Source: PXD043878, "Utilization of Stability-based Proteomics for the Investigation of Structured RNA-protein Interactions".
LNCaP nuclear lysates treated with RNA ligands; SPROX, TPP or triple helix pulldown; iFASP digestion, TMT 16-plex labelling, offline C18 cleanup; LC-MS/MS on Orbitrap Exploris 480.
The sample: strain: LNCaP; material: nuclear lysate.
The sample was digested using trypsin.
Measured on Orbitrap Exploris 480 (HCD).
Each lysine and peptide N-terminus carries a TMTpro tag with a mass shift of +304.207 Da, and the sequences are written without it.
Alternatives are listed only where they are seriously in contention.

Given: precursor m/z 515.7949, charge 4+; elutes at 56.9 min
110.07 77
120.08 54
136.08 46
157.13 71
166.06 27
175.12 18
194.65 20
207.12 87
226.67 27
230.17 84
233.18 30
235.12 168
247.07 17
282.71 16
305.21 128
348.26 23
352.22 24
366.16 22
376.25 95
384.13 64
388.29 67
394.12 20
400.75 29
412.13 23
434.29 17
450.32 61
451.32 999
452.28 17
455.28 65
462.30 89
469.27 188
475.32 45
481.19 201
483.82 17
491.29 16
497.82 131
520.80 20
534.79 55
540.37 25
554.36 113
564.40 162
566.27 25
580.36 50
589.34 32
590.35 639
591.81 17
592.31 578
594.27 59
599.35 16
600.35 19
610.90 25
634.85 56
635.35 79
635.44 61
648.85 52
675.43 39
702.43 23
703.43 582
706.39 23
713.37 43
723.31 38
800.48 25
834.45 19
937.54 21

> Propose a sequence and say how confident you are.
AVDIPHMDIEALK
Probability: 99%
Not ruled out: none

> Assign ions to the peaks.
110.07 [immonium H], 207.12 [int(PH-28)], 235.12 [int(PH)], 247.07 [int(MD)], 282.71 [y2(2+)], 305.21 [whole tag], 348.26 [a1], 366.16 [int(PHM)], 376.25 [b1], 384.13 [int(HMD)], 434.29 [y1-17], 451.32 [y1], 469.27 [b6(2+)], 475.32 [b2], 481.19 [int(PHMD)], 534.79 [b7(2+)], 564.40 [y2], 590.35 [b3], 592.31 [b8(2+)], 594.27 [int(PHMDI)], 635.44 [y3], 648.85 [b9(2+)], 675.43 [a4], 703.43 [b4], 713.37 [b10(2+)], 723.31 [int(PHMDIE)], 800.48 [b5], 834.45 [y12-17(2+)], 937.54 [b6]

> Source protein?
Large ribosomal subunit protein uL1 (RPL10A, P62906), residues 79 to 91.

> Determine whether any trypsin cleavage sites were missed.
Missed cleavages: none.

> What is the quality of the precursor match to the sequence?
Since the calculated m/z is 515.7981, the error works out to -6.2 ppm.

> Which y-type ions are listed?
y1, y2 and y3.